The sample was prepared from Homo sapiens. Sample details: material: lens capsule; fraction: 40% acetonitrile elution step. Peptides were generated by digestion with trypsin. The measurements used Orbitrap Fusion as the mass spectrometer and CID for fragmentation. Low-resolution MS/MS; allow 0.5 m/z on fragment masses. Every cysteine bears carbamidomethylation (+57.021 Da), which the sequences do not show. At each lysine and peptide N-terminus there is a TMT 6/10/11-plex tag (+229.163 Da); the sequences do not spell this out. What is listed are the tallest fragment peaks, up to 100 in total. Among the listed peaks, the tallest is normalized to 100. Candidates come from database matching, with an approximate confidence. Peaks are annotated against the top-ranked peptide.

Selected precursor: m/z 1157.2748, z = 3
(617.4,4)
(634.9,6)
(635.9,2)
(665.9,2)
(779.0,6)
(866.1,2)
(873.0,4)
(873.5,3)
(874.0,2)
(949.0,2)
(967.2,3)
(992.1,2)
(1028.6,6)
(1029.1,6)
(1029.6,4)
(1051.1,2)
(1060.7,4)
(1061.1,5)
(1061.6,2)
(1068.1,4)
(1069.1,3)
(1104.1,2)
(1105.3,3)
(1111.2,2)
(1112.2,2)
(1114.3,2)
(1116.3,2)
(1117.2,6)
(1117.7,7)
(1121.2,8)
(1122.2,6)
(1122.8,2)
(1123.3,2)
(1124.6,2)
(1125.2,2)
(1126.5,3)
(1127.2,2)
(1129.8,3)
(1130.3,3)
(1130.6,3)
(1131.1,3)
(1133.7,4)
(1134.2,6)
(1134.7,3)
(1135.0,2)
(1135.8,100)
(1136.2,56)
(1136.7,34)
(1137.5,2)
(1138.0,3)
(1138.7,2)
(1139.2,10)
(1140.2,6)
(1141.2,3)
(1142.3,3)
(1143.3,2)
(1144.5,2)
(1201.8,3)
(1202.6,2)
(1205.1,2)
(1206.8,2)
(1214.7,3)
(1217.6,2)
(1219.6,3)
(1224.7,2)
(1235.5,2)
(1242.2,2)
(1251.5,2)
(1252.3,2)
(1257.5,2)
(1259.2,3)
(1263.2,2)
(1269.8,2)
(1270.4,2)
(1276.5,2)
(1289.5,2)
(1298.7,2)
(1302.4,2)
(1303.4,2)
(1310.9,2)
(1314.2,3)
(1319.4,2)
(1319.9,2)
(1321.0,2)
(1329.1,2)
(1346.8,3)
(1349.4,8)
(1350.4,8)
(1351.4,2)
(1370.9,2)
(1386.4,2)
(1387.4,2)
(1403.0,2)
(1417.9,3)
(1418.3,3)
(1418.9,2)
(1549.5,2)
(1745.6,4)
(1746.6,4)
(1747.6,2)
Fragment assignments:
y(5): 634.9
y(5) isotope: 635.9
b(4): 779.0
b(6): 967.2
y(6): 992.1
b(7): 1068.1
b(7) isotope: 1069.1
y(7): 1105.3
y(17)(2+): 1117.2
b(8): 1139.2
b(8) isotope: 1140.2
y(21)(2+): 1302.4
b(21)(2+): 1417.9
y(13): 1745.6
y(13) isotope: 1746.6
ID: SYWLSTTAPLPM[+15.9949]MPVAEDEIKPYISR
Probability correct: 50%
Could also be: SYWLSTTAPLPMM[+15.9949]PVAEDEIKPYISR [40%]
The site of the modification is ambiguous.
Neutral mass: 3468.803 Da